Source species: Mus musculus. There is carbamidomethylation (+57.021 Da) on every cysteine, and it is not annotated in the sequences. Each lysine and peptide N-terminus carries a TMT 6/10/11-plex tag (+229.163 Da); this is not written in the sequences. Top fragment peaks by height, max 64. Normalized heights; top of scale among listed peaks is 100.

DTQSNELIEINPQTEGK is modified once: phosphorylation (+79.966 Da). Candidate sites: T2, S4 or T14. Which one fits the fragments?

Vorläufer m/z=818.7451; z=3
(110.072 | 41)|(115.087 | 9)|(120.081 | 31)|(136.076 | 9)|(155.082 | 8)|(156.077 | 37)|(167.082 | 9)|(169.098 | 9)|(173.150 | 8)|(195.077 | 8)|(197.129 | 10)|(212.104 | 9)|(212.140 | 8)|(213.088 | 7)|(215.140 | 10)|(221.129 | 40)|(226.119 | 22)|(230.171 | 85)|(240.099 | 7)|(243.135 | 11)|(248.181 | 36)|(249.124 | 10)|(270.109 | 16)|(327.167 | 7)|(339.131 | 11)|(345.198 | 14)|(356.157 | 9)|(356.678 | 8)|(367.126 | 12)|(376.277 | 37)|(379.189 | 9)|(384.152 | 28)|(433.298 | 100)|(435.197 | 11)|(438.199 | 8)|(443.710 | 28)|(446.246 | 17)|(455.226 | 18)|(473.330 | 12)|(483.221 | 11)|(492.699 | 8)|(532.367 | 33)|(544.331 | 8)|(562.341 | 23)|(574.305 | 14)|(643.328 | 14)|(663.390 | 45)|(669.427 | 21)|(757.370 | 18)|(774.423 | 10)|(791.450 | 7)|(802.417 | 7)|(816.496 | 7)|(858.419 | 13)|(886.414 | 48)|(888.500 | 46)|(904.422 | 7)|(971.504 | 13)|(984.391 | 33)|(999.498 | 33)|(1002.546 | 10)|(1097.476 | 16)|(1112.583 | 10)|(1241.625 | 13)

It is S4, and not T2, that fits b2 at 446.246 and b3 at 574.305. Ion evidence (y4 at 663.390, y6 at 888.500 and b6 at 984.391) fits S4, not T14. Site = S4; peptide = DTQS(+79.97)NELIEINPQTEGK.

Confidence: 99%
Annotated peaks: int(NP) (212.10), int(EL-CO) (215.14), int(PQ) (226.12), whole tag (230.17), int(EL) (243.14), int(PQT) (327.17), b1 (345.20), y1 (376.28), y2 (433.30), b2 (446.25), y3-H2O (544.33), y3 (562.34), b3 (574.31), b4-H3PO4 (643.33), y4 (663.39), b5-H3PO4 (757.37), y5-NH3 (774.42), y5 (791.45), b6-H3PO4 (886.41), y6 (888.50), b6 (984.39), b7-H3PO4 (999.50), y7 (1002.55), b7 (1097.48), b8-H3PO4 (1112.58), b9-H3PO4 (1241.63)